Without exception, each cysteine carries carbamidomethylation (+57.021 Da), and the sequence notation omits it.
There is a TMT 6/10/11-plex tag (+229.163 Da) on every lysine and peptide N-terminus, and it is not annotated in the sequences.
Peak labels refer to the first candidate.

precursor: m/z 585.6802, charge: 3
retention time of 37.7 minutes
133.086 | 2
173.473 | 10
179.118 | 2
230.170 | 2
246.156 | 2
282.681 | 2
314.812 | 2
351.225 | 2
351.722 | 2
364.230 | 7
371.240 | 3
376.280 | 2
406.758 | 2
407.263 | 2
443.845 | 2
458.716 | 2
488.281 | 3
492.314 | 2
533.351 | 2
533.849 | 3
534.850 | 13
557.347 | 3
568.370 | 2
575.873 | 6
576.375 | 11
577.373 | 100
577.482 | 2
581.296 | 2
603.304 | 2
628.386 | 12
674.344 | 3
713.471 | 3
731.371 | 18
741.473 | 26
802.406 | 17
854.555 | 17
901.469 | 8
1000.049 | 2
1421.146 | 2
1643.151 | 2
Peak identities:
m/z 246.156: y(2) +AR
m/z 488.281: y(4) +LE
m/z 603.304: y(5) +D
m/z 674.344: y(6) +A
m/z 731.371: y(7) +G
m/z 802.406: y(8) +A
m/z 901.469: y(9) +V
m/z 557.347: b(3) +VVE
m/z 628.386: b(4) +A
m/z 741.473: b(5) +L
m/z 854.555: b(6) +L
m/z 713.471: a(5)
m/z 230.170: whole tag
Putative peptide: VVEALLVAGADLEAR 0.99
PTMs: only the fixed ones
Molecular formula: C75[13C]4H136N19[15N]O24
Calculated mass: 1754.0141 Da
Mass error: +2.7 ppm
Backbone bonds with an ion: 10 of 14
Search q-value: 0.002
From protein: Uncharacterized protein (CHLRE_17g735350v5, A0A2K3CRC2)
Residues: 231-245
Measured neutral mass: 1754.019 Da

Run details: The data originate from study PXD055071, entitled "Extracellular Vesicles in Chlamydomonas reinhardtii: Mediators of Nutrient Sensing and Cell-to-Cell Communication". Organism(s): Chlamydomonas reinhardtii. Sample conditions: material: extracellular vesicles from culture medium. Protease: trypsin. Spectra from Orbitrap Fusion, fragmentation method HCD.